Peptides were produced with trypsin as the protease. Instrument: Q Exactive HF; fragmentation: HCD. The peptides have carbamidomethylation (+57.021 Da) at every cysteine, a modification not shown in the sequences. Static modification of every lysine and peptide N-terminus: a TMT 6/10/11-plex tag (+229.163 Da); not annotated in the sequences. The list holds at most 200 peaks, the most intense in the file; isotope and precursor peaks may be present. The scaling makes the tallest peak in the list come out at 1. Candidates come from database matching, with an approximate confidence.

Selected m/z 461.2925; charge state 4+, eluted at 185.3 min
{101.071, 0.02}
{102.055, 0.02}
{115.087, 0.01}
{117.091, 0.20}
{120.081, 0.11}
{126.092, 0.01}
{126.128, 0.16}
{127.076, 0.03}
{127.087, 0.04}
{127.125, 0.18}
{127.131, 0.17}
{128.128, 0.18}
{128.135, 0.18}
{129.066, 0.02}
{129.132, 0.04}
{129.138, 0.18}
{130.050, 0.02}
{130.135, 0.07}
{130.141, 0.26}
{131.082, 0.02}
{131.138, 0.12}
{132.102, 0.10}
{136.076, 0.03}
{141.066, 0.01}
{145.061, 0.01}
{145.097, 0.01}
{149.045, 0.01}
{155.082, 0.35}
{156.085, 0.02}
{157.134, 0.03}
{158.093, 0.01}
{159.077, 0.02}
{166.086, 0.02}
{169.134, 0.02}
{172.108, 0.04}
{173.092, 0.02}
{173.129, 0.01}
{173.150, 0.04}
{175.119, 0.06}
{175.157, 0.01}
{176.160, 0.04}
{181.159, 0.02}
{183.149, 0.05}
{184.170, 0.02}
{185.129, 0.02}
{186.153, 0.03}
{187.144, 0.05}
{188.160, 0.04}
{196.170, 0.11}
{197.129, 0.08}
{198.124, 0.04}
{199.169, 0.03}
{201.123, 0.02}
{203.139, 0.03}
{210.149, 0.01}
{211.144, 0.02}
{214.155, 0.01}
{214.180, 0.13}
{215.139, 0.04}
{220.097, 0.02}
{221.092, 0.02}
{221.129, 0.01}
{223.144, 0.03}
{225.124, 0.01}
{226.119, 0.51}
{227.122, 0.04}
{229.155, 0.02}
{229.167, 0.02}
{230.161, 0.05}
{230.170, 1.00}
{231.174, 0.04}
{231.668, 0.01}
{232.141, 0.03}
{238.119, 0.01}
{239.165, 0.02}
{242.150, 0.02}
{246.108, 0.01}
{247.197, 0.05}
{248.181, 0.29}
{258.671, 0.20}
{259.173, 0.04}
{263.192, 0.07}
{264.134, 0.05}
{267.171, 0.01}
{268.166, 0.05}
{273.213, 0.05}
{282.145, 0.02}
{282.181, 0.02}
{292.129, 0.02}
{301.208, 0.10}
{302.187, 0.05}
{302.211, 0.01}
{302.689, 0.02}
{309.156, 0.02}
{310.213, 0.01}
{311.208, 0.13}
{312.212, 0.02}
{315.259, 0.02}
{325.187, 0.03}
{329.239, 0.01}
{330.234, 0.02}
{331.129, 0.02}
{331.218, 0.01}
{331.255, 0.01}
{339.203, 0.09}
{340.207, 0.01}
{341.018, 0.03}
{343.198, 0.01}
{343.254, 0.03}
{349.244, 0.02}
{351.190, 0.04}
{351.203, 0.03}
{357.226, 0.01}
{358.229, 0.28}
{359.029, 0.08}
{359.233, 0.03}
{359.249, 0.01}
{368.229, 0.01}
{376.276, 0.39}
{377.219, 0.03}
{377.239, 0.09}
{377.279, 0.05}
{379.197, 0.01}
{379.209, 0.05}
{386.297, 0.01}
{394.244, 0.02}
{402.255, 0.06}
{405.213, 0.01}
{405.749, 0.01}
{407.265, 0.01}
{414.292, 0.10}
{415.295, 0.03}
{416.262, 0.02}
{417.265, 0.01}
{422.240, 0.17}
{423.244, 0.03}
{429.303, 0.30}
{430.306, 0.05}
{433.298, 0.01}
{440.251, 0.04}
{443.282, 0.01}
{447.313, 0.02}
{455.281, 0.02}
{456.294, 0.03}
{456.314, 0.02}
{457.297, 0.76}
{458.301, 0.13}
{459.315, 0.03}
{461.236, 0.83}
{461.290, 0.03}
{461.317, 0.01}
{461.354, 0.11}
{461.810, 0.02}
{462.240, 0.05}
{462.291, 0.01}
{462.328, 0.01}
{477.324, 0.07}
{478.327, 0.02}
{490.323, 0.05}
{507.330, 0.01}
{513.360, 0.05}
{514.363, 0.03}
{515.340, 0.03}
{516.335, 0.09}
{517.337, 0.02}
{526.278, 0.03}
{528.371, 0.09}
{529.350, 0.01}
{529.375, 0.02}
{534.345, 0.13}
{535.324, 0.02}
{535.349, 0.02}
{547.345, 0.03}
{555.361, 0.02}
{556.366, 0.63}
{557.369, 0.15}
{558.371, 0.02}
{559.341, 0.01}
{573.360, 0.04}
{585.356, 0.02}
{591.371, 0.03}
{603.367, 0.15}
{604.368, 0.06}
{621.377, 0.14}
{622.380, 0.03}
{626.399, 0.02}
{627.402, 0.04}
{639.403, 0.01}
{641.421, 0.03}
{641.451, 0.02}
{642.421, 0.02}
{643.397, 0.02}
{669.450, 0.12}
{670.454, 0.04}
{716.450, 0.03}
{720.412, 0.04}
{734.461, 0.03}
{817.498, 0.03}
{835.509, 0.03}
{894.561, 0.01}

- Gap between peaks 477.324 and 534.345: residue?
  They sit 57.021 apart, and that matches glycine (G) (residue mass 57.021).

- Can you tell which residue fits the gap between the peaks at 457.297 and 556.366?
  The observed gap, 99.069, agrees with the residue mass of valine (V), 99.068.

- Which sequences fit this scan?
  AGVVLPGALTLSGTK
Confidence: 0.99

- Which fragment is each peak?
  126.128 = reporter; 127.125 = reporter; 127.131 = reporter; 128.128 = reporter; 128.135 = reporter; 129.132 = reporter; 129.138 = reporter; 130.135 = reporter; 130.141 = reporter; 131.138 = reporter; 226.119 = int PGA; 227.122 = int PGA+i; 230.161 = y2-H2O(2+); 230.170 = cleaved tag; 231.174 = cleaved tag+i; 239.165 = y2(2+); 242.150 = int GAL; 246.108 = int SGT; 258.671 = y3-H2O(2+); 259.173 = y3-H2O(2+)+i; 268.166 = int LPG; 273.213 = a1; 301.208 = b1; 302.187 = y4-H2O(2+); 302.211 = b1+i; 302.689 = y4-H2O(2+)+i; 310.213 = int VLP; 330.234 = a2; 339.203 = int LPGA; 340.207 = int LPGA+i; 343.198 = int GALT; 358.229 = b2; 359.233 = b2+i; 359.249 = y1-NH3; 376.276 = y1; 377.279 = y1+i; 429.303 = a3; 430.306 = a3+i; 440.251 = int PGALT; 457.297 = b3; 458.301 = b3+i; 459.315 = y2-H2O; 461.290 = precursor(4+); 477.324 = y2; 478.327 = y2+i; 516.335 = y3-H2O; 517.337 = y3-H2O+i; 528.371 = a4; 529.375 = a4+i; 534.345 = y3; 535.349 = y3+i; 556.366 = b4; 557.369 = b4+i; 558.371 = b4+2i; 603.367 = y4-H2O; 604.368 = y4-H2O+i; 621.377 = y4; 622.380 = y4+i; 641.451 = a5; 669.450 = b5; 670.454 = b5+i; 716.450 = y5-H2O; 734.461 = y5; 817.498 = y6-H2O; 835.509 = y6; 894.561 = b8

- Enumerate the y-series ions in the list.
  y1, y2, y3, y4, y5 and y6.

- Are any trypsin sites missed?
  No.

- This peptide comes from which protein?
  Light harvesting protein (EMIHUDRAFT_471734, R1CA58), residues 242 to 256 (not unique: other genes encoding it, 2).

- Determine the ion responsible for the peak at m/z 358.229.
  The ion b2 gives the peak at m/z 358.229; it corresponds to the first 2 residues (AG), charge 1+.